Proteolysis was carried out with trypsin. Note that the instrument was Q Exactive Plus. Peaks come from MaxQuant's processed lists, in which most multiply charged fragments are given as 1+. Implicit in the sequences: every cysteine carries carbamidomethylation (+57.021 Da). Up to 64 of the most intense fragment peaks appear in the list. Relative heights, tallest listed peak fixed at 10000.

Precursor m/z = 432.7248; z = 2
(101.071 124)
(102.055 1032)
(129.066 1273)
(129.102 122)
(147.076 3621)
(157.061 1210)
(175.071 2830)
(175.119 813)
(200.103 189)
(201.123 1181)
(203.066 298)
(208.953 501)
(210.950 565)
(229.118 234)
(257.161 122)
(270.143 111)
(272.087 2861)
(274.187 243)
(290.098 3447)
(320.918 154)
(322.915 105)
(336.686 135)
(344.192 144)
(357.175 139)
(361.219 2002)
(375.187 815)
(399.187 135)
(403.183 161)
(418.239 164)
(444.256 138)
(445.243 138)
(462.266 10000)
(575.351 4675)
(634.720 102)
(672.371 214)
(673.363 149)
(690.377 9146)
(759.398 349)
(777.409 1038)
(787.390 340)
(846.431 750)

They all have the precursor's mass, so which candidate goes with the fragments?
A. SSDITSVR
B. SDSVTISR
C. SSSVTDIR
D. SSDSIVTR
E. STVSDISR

Select A (SSDITSVR). Count of matched b and y ions: 10 for A, 5 for B, 4 for C, 6 for D and 3 for E.

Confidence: secure, 99%
Labelled peaks:
- y1+, 175.119
- y2+, 274.187
- y3+, 361.219
- y4+, 462.266
- y5+, 575.351
- y6+, 690.377
- y7+, 777.409
- b2+, 175.071
- b3+, 290.098
- b4+, 403.183
- y2-NH3+, 257.161
- y3-NH3+, 344.192
- y4-H2O+, 444.256
- y4-NH3+, 445.243
- y6-H2O+, 672.371
- y6-H2O++, 336.686
- y7-H2O+, 759.398
- b2-H2O+, 157.061
- b3-H2O+, 272.087
- a2+, 147.076
- a4+, 375.187
- internal DI-CO, 201.123
- internal SD, 203.066
- internal DI, 229.118